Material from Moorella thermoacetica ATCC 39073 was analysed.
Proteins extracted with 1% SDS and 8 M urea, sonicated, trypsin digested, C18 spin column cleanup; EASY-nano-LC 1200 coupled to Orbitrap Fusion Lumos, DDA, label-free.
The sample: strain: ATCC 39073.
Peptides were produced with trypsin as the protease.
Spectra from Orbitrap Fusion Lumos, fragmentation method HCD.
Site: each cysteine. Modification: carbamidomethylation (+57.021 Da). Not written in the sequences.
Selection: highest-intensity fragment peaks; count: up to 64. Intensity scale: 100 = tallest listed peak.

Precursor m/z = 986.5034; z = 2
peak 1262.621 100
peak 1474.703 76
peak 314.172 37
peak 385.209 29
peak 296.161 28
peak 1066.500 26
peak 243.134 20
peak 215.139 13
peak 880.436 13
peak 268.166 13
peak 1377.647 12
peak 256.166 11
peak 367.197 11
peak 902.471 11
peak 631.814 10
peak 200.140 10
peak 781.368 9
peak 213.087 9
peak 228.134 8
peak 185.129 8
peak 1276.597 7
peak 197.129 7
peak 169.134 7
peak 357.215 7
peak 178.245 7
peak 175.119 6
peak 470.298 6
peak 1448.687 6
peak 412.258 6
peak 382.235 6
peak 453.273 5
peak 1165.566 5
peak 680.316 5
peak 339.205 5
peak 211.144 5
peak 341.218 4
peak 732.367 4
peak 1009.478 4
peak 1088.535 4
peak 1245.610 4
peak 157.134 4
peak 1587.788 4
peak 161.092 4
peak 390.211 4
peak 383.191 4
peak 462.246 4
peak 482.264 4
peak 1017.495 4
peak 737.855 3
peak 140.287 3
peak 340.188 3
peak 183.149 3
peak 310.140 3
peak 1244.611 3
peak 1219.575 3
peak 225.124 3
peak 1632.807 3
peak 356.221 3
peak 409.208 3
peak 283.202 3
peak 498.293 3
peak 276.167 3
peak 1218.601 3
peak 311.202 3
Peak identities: y_1+ +R = 175.119, y_2+ +T = 276.167, y_3+ +W = 462.246, y_5+ +SM = 680.316, y_6+ +T = 781.368, y_7+ +V = 880.436, y_8+ +E = 1009.478, y_9+ +G = 1066.500, y_10+ +V = 1165.566, y_11+ +P = 1262.621, y_11++ = 631.814, y_12+ +D = 1377.647, y_13+ +P = 1474.703, y_13++ = 737.855, y_14+ +L = 1587.788, b_2+ +EL = 243.134, b_3+ +A = 314.172, b_4+ +A = 385.209, b_5+ +L = 498.293, y_11-H2O+ = 1244.611, b_2-H2O+ = 225.124, b_3-H2O+ = 296.161, b_4-H2O+ = 367.197, a_2+ = 215.139, a_4+ = 357.215, a_5+ = 470.298, int. LA-CO = 157.134, int. PV-CO = 169.134, int. LP-CO = 183.149, int. LA = 185.129, int. PV = 197.129, int. LP = 211.144, int. PD = 213.087, int. LAA = 256.166, int. PDP = 310.140, int. PVGE = 383.191, int. PDPV = 409.208, int. PVGEV = 482.264, y_11-H2O+ isotope = 1245.610
Top candidate: ELAALPDPVGEVTSMWTR - 0.90
Mods: none | Molecular formula: C87H138N22O28S | Explained intensity: 80% | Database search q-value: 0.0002 | Measured neutral mass: 1970.992 Da | Order not shown by the fragments: E1-L2, S14-M15